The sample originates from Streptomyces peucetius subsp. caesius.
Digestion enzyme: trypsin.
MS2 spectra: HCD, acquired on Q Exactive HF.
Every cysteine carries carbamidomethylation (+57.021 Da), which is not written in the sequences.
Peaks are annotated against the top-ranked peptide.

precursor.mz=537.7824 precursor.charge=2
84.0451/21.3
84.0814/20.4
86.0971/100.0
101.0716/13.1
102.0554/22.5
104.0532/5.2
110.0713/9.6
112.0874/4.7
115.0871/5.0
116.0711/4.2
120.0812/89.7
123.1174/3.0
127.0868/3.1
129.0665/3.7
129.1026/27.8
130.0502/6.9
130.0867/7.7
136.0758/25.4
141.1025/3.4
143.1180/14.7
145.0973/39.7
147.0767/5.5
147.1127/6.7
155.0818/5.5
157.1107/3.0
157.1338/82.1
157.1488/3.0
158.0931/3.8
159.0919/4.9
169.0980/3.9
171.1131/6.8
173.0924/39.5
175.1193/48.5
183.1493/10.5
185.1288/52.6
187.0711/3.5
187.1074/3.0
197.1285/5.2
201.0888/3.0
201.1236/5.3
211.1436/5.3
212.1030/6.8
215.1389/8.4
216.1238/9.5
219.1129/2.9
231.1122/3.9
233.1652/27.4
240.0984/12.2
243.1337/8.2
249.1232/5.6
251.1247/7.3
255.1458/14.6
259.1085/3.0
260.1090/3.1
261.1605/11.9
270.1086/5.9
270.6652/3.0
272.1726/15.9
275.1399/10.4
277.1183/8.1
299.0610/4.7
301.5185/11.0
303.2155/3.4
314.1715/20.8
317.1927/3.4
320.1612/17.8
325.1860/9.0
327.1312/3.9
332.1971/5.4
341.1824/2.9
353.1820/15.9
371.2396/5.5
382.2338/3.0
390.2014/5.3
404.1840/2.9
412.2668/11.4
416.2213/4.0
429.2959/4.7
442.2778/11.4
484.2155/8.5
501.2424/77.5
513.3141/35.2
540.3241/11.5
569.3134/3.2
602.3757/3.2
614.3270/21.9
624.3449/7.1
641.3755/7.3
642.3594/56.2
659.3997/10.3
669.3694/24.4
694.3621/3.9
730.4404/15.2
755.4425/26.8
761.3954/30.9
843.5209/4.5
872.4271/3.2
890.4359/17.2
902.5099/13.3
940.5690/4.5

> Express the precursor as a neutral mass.
By the relation M = (m/z − 1.00728) × 2, M is 1073.550 Da.

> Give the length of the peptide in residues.
Number of residues: 9.

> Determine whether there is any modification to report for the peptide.
None to report.

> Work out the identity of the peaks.
84.05: imm. E-18 | 86.10: imm. L/I | 102.06: imm. E | 112.09: imm. R-17 | 120.08: imm. F | 157.13: a2 | 158.09: y1-17 | 175.12: y1 | 185.13: b2 | 251.12: y4^2 | 314.17: b3 | 325.19: int(LPN) | 327.13: int(PND) | 390.20: int(LEF) | 484.22: y4-17 | 501.24: y4 | 614.33: y5 | 761.40: y6 | 872.43: y7-18 | 890.44: y7

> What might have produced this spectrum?
- ALEFLPNDR, 0.99

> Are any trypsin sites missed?
None.